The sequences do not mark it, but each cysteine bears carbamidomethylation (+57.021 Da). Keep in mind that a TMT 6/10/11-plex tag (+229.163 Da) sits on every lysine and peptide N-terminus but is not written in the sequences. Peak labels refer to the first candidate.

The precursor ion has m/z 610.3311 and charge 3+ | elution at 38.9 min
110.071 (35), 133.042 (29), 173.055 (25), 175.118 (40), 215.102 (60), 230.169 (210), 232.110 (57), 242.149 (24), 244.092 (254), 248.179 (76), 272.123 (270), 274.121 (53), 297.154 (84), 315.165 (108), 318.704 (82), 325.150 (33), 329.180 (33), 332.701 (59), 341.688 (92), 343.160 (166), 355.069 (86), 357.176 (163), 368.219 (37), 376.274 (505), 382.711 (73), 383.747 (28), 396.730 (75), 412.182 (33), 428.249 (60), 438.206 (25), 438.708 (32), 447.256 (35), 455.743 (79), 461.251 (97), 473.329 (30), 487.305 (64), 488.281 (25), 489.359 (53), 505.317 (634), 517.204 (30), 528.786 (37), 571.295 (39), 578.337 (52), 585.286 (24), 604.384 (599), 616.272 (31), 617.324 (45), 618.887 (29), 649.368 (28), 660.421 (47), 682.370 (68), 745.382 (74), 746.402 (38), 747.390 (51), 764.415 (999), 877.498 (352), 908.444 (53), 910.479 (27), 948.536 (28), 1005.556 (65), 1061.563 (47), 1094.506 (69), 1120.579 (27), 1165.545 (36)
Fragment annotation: y1 +K 376.274; y2 +I 489.359; y4 +GN 660.421; b4 682.370; b4^2 341.688; b6 +ID 910.479; b6^2 455.743; b9^2 +SGD 585.286; immonium H 110.071; cleaved tag 230.169
Best candidate: LHSDIDSGDGNIK 0.90
PTMs: only the fixed ones
Formula: C72[13C]8H131N19[15N]2O27
Mass error: -1.0 ppm
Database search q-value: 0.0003
Taxon: Felis catus
Order not fixed by the main ion series: L1-D4, I5-D6, S7-D9, G10-N11

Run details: Organism(s): Felis catus. Sample conditions: material: kidney cortex. The sample was digested using trypsin. Run on Orbitrap Fusion Lumos.